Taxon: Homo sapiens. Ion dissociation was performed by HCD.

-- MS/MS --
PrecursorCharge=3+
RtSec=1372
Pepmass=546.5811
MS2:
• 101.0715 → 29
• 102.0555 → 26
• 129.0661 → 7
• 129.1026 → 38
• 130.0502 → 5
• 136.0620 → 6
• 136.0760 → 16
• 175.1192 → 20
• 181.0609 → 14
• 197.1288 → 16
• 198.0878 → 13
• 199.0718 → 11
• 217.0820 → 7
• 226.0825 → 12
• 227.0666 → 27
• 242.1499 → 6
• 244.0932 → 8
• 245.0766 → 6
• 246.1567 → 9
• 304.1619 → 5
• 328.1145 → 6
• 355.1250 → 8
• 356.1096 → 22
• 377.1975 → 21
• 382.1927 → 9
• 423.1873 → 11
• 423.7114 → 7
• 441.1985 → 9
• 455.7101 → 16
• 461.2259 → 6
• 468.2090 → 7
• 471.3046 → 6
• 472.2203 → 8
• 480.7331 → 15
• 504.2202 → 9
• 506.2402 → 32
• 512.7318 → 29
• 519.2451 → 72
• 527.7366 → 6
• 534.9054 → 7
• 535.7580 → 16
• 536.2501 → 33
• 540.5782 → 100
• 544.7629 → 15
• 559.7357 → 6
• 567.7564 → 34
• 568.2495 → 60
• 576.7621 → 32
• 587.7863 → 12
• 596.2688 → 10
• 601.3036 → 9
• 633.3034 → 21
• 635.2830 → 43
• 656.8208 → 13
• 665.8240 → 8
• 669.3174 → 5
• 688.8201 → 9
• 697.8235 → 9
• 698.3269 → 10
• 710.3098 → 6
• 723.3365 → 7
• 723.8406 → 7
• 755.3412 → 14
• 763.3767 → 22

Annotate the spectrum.
mz,ion
175.1192,y1 +R
246.1567,y2 +A
377.1975,y3 +M
506.2402,y4 +E
635.2830,y5 +E
763.3767,y6 +K
382.1927,y6 2+
455.7101,y7 2+ +M(ox)
512.7318,y8 2+ +N
576.7621,y9 2+ +Q
633.3034,y10 2+ +I
697.8235,y11 2+ +E
755.3412,y12 2+ +D
244.0932,b2 +QD
423.7114,y7-CH4SO 2+
480.7331,y8-CH4SO 2+
504.2202,y8-NH3 2+
544.7629,y9-CH4SO 2+
567.7564,y9-H2O 2+
568.2495,y9-NH3 2+
601.3036,y10-CH4SO 2+
665.8240,y11-CH4SO 2+
688.8201,y11-H2O 2+
723.3365,y12-CH4SO 2+
226.0825,b2-H2O
227.0666,b2-NH3
355.1250,b3-H2O
356.1096,b3-NH3
468.2090,b4-H2O
596.2688,b5-H2O
710.3098,b6-H2O
101.0715,a1
540.5782,precursor-H2O 3+
217.0820,DE-CO internal
242.1499,IQ internal
245.0766,DE internal
102.0555,E immonium
698.3269,y11 2+ 13C
723.8406,y12-CH4SO 2+ 13C

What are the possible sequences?
QDEIQNM(ox)KEEMAR (near certain)

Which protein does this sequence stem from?
Vimentin (VIM, P08670), residues 366 to 378.